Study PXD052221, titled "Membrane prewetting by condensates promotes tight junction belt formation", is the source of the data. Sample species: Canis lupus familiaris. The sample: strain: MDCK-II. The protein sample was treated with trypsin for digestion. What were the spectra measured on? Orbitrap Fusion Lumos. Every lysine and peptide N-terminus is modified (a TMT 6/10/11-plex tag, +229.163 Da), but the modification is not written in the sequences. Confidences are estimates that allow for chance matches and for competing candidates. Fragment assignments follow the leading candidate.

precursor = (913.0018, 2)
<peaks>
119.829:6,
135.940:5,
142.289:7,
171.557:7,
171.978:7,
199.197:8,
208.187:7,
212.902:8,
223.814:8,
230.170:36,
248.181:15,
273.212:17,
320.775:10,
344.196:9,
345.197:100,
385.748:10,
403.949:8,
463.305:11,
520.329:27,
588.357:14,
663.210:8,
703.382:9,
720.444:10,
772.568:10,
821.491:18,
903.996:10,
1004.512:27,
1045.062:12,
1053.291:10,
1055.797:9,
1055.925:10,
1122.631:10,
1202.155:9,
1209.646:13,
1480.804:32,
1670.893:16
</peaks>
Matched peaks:
230.170	intact tag
345.197	b1+
463.305	y2+
520.329	y3+
703.382	b5+
720.444	y5+
821.491	y6+
903.996	precursor-H2O++
1004.512	b8+
1209.646	y10+
1480.804	y13+
Best candidate: N(deam)GTLSVSDTTVGSK
Assignment confidence: firm
Lower-ranked matches: none close
Formula: C71[13C]8H135N17[15N]2O29
Precursor error: +0.5 ppm
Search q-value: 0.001
Order not fixed by the main ion series: G2-L4, V6-D8, T10-V11, S13-K14